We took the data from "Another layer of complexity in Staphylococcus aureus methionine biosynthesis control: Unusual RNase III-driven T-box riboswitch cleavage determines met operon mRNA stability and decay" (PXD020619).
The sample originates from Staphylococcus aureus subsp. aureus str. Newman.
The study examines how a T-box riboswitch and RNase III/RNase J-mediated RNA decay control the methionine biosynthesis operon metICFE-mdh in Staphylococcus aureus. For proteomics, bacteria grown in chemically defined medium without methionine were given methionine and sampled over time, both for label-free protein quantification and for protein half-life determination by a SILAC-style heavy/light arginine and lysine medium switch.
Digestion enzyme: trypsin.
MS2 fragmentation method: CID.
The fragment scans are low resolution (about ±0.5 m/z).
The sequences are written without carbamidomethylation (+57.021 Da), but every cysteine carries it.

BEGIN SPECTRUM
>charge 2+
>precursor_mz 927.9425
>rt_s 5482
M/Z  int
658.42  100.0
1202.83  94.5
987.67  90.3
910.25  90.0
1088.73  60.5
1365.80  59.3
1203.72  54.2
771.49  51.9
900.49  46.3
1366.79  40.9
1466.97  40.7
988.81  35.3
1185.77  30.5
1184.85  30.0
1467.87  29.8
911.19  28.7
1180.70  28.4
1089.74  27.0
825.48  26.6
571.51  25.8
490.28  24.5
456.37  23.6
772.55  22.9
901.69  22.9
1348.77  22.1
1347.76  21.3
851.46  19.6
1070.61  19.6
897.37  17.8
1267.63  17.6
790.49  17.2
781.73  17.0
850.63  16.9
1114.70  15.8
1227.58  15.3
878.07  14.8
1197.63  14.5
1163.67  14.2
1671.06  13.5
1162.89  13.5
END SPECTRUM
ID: GMSLTYNTSELSDTGLR(+10.01) (99%)
Mods: a heavy SILAC label on R17
Chemical formula: C70[13C]6H125N17[15N]4O30S
Calculated monoisotopic mass: 1853.8705 Da
Error: -0.0 ppm
Share of listed intensity explained: 79%
Backbone bonds with an ion: 12 of 16
Neutral mass: 1853.870 Da
Residues whose order the peaks leave open: G1-S3, T14-L16
Fragment matches: 456.37 [y4], 571.51 [y5], 658.42 [y6], 771.49 [y7], 900.49 [y8], 987.67 [y9], 1088.73 [y10], 1202.83 [y11], 1365.80 [y12], 1466.97 [y13], 790.49 [y14^2+], 490.28 [b5], 1197.63 [b11], 1671.06 [b16], 1070.61 [y10-H2O], 1184.85 [y11-H2O], 1347.76 [y12-H2O], 1348.77 [y12-NH3], 781.73 [y14-H2O^2+], 850.63 [b8-H2O], 851.46 [b8-NH3], 1180.70 [b11-NH3], 1267.63 [b12-NH3], 772.55 [y7 13C], 988.81 [y9 13C], 1089.74 [y10 13C], 1203.72 [y11 13C], 1366.79 [y12 13C], 1467.87 [y13 13C]